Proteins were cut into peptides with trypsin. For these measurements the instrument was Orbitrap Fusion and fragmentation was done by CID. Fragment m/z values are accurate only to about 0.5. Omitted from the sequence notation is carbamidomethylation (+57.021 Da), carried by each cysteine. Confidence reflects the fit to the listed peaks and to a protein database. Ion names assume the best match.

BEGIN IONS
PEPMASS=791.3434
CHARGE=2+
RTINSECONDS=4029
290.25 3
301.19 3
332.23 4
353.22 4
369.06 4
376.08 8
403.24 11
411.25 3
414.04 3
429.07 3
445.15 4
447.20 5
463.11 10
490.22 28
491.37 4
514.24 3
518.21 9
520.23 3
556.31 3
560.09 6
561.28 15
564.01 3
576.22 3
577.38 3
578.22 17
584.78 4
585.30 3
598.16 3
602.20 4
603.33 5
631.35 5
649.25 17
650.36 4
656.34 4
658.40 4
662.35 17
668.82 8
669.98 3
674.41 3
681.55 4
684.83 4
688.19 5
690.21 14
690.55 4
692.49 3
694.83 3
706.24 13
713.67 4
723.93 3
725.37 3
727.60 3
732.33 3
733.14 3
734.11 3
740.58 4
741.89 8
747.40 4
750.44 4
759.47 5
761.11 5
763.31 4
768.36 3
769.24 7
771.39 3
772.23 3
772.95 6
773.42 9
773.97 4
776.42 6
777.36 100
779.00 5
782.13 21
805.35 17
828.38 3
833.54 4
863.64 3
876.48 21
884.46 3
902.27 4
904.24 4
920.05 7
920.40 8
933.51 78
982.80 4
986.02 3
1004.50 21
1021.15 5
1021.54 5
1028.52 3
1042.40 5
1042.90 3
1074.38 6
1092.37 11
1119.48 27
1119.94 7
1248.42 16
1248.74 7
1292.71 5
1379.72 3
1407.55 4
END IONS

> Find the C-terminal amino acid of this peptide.
The residue is arginine (R).

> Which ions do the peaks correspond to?
290.25 y2, 403.24 y3, 490.22 y4, 561.28 y5, 662.35 y6, 777.36 y7, 876.48 y8, 933.51 y9, 1004.50 y10, 1119.48 y11, 1248.42 y12, 690.21 y13²⁺, 463.11 b4, 578.22 b5, 649.25 b6, 706.24 b7, 805.35 b8, 920.40 b9, 1021.54 b10, 1092.37 b11, 1407.55 b14, 445.15 b4-H2O, 688.19 b7-H2O, 902.27 b9-H2O, 1074.38 b11-H2O, 782.13 precursor-H2O²⁺, 491.37 y4 M+1, 650.36 b6 M+1

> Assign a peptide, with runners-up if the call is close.
MAMEDAGVDTASIDR, high, 99%

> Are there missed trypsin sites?
Missed cleavages: none.

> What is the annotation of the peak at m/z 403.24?
At m/z 403.24: y3, corresponding to the last 3 residues (IDR), charge 1+.